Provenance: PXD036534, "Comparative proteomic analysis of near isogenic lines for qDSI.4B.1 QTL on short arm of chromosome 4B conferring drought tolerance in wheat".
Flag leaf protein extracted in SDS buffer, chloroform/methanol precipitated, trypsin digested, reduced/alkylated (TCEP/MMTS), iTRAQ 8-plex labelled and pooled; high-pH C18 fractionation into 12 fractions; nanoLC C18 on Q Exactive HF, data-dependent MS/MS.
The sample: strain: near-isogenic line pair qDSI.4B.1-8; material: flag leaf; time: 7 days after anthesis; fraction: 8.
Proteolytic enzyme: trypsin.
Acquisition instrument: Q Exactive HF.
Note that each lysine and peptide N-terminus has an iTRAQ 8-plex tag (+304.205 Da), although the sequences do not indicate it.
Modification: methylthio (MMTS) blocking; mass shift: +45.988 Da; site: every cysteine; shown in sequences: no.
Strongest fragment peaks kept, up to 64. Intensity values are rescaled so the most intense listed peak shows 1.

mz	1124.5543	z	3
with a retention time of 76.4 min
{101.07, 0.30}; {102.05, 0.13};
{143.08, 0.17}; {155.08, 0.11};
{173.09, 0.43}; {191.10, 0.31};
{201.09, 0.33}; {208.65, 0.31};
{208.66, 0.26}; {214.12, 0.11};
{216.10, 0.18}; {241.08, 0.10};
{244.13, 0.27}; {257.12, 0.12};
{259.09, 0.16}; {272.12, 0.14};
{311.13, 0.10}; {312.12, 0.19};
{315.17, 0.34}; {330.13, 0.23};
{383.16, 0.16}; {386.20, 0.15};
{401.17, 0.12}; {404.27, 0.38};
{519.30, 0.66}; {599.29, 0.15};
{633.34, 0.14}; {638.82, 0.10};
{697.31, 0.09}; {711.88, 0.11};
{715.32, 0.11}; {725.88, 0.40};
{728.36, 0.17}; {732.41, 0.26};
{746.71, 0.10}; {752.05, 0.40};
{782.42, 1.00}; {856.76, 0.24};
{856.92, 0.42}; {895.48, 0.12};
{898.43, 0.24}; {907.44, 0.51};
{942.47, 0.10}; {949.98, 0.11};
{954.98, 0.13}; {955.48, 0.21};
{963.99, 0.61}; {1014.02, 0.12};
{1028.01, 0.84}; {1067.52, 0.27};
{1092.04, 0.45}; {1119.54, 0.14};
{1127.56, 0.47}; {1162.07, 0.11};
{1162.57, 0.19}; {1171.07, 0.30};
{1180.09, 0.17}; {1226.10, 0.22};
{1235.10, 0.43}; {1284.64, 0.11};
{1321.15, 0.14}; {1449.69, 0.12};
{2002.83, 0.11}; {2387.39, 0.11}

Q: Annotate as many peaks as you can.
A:
  191.10 y2 +TA
  404.27 b1 +V
  519.30 b2 +D
  633.34 b3 +N
  732.41 b4 +V
  895.48 b5 +Y
  1067.52 b7 +GD
  725.88 b10(2+) +RNL
  782.42 b11(2+) +I
  856.92 b12(2+) +C
  907.44 b13(2+) +T
  963.99 b14(2+) +L
  1028.01 b15(2+) +Q
  1092.04 b16(2+) +Q
  1127.56 b17(2+) +A
  1171.07 b18(2+) +S
  1235.10 b19(2+) +Q
  1284.64 b20(2+) +V
  173.09 y2-H2O
  244.13 y3-H2O
  315.17 y4-H2O
  386.20 y5-H2O
  715.32 y8-H2O
  898.43 b13-H2O(2+)
  954.98 b14-H2O(2+)
  955.48 b14-NH3(2+)
  1162.07 b18-H2O(2+)
  1162.57 b18-NH3(2+)
  1226.10 b19-H2O(2+)
  143.08 AA internal
  201.09 AE internal
  214.12 NV internal
  216.10 SQ internal
  241.08 EE-H2O internal
  257.12 QQ internal
  259.09 EE internal
  272.12 EAA internal
  312.12 AEE-H2O internal
  330.13 AEE internal
  401.17 AEEA internal
  101.07 immonium Q
  102.05 immonium E

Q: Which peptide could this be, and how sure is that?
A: VDNVYGDRNLICTLQQASQVAEEAAAATA
Reliability: confident, 99%

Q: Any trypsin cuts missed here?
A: 1: after R8.

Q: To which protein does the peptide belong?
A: Glycine cleavage system P protein (LOC123070375, A0A9R1JUM5), residues 1003 to 1031 (shared; other genes: 2).

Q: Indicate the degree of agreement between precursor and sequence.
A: Referenced to the computed m/z of 1124.5553, the error is -0.9 ppm.

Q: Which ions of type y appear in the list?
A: y2.